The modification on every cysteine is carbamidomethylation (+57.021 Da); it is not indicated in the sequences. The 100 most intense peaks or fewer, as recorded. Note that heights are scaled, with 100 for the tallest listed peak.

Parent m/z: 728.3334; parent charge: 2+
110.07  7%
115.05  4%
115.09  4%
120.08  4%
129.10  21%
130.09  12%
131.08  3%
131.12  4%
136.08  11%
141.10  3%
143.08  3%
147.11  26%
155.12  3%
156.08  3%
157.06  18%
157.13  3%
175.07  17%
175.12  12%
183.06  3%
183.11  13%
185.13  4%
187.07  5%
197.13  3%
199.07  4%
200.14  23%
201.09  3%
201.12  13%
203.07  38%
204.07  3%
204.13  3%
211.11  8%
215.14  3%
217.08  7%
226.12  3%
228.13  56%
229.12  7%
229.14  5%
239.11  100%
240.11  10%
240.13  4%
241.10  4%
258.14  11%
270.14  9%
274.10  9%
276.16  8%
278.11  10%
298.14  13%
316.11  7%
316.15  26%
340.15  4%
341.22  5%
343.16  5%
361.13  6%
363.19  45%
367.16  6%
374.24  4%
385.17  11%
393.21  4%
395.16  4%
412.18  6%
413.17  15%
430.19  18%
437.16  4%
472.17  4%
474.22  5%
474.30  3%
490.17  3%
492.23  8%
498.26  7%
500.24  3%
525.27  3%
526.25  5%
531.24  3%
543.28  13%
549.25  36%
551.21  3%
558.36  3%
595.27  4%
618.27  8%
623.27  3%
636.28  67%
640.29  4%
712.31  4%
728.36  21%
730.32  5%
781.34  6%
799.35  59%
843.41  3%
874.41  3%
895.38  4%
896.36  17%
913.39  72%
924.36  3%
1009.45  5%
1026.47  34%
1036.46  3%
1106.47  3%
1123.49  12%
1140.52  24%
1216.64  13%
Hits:
* SDLNLNYSGESEK (very high)
Mods: none
Molecular formula: C60H94N16O26
Calculated monoisotopic mass: 1454.6525 Da
Error: -0.2 ppm
Explained intensity: 69%
Backbone bonds with an ion: 11 of 12
Order taken from the database: S1-D2
Peak identities: y1 147.11 | y2 276.16 | y3 363.19 | y4 492.23 | y5 549.25 | y6 636.28 | y7 799.35 | y8 913.39 | y9 1026.47 | y10 1140.52 | b2 203.07 | b3 316.15 | b4 430.19 | b5 543.28 | y1-H2O 129.10 | y1-NH3 130.09 | y2-H2O 258.14 | y4-H2O 474.22 | y5-H2O 531.24 | y6-H2O 618.27 | y7-H2O 781.34 | y8-H2O 895.38 | y8-NH3 896.36 | y9-NH3 1009.45 | y10-NH3 1123.49 | b3-H2O 298.14 | b4-H2O 412.18 | b4-NH3 413.17 | b5-H2O 525.27 | b5-NH3 526.25 | b6-NH3 640.29 | a2 175.07 | internal GE 187.07 | internal ES-H2O 199.07 | internal LN-CO 200.14 | internal DL-CO 201.12 | internal ES 217.08 | internal LN 228.13 | internal DL 229.12 | internal SGE 274.10 | internal NY 278.11 | internal LNL 341.22 | internal DLN 343.16 | internal SGES 361.13 | internal YSGE 437.16 | Y immonium 136.08 | b2 13C 204.07 | internal LN 13C 229.14

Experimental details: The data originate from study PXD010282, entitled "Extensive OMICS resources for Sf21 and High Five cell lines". Species listed for the study: Spodoptera frugiperda and Trichoplusia ni. The sample: strain: Sf21; material: cells; extract: tryptic peptides, high pH reversed-phase prefractionated; method: MaxQuant Andromeda peak list, HCD FTMS. The digest was prepared with trypsin. Fragment peaks have been charge-reduced to 1+ wherever their charge could be determined.